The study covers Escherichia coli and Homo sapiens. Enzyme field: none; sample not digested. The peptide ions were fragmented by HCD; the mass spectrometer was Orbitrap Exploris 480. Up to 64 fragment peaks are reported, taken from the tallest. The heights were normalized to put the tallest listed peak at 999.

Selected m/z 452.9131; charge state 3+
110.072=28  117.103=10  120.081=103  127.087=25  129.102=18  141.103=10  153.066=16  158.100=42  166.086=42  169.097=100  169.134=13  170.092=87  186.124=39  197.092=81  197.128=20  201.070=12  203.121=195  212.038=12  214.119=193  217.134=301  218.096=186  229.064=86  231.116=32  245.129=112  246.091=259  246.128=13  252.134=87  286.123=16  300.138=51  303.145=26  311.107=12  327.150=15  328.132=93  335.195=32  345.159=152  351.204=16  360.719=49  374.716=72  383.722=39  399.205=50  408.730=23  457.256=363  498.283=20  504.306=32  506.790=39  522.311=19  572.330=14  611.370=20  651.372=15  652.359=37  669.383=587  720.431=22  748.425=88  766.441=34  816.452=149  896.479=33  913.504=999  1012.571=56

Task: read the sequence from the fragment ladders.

Precursor m/z 452.9131, charge 3+, neutral mass 1355.717 Da.

y series read C-terminus first; origin at water plus a proton (19.018):
y1 166.086: +147.068 = F
y2 303.145: +137.059 = H
y4 572.330: +269.185 = a gap that could be L/I + R
y5 669.383: +97.053 = P
y6 816.452: +147.069 = F
y7 913.504: +97.052 = P
y8 1012.571: +99.067 = V
MH+ - last y ion: 344.15 = a gap, left open

b series | from N-terminus | start H+ (1.007):
b2 214.119: +213.112 = a gap that could be G + R, or N + V
b3 345.159: +131.040 = M

That gives (213.112 Da)MVPFP(269.185 Da)HF; these steps do not settle the rest.

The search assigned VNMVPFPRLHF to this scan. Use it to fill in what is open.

VN weighs 213.111, for the gap of 213.112.
RL weighs 269.185, for the gap of 269.185.
The whole peptide comes to 1355.717 Da, against 1355.717 measured.

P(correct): 99%
Matched peaks: 913.504 [y7], 669.383 [y5], 457.256 [y7^2], 217.134 [internal-PF-CO], 246.091 [internal-NM], 203.121 [internal-MV-CO], 214.119 [b2], 218.096 [internal-NM-CO], 345.159 [b3], 816.452 [y6], 245.129 [internal-PF], 120.081 [imm F], 328.132 [b3-NH3], 748.425 [internal-PFPRLH], 197.092 [b2-NH3], 1012.571 [y8], 166.086 [y1], 506.790 [y8^2], 186.124 [a2], 652.359 [y5-NH3], 896.479 [y7-NH3], 504.306 [internal-PRLH], 335.195 [y5^2], 231.116 [internal-MV], 110.072 [imm H], 303.145 [y2], 408.730 [y6^2], 498.283 [internal-PFPR], 197.128 [internal-VP], 611.370 [internal-PFPRL], 327.150 [b3-H2O], 572.330 [y4], 169.134 [internal-VP-CO]